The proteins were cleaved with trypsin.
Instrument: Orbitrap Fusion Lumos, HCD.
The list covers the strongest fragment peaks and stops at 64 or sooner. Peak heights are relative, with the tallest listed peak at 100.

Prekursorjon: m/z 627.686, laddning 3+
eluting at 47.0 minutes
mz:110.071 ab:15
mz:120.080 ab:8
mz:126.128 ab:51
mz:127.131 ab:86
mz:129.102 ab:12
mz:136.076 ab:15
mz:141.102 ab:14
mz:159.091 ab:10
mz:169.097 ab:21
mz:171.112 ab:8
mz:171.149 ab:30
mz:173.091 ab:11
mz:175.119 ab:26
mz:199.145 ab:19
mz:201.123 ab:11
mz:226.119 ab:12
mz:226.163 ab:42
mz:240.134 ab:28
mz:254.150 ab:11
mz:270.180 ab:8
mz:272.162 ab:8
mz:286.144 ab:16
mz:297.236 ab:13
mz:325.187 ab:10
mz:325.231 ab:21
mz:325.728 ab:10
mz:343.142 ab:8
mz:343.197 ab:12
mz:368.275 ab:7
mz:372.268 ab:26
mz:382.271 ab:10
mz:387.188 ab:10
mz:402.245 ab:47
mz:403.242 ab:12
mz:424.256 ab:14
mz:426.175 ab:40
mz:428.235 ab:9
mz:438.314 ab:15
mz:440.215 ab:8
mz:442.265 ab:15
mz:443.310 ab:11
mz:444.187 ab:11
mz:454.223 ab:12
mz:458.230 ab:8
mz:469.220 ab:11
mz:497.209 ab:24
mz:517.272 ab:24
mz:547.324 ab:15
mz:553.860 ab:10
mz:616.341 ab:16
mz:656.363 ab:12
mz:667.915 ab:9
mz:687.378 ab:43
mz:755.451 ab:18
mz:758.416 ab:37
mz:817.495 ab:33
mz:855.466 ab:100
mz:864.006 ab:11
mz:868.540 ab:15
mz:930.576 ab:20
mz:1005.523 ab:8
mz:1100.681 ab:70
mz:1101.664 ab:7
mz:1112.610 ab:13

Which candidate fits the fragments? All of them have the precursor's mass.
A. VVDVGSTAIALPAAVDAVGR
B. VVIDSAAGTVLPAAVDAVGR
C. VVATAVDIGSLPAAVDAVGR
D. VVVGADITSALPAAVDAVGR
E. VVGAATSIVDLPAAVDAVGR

Option C.

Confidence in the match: 99%
Fragment matches:
171.15,a2
175.12,y1
199.15,b2
240.13,internal PAA
254.15,internal VAT-H2O
270.18,b3
272.16,internal VAT
343.20,internal VATA
387.19,internal TAVD
402.25,y4
424.26,b5-H2O
428.24,y9^2
442.27,b5
517.27,y5
616.34,y6
656.36,b7
687.38,y7
758.42,y8
855.47,y9
1112.61,y12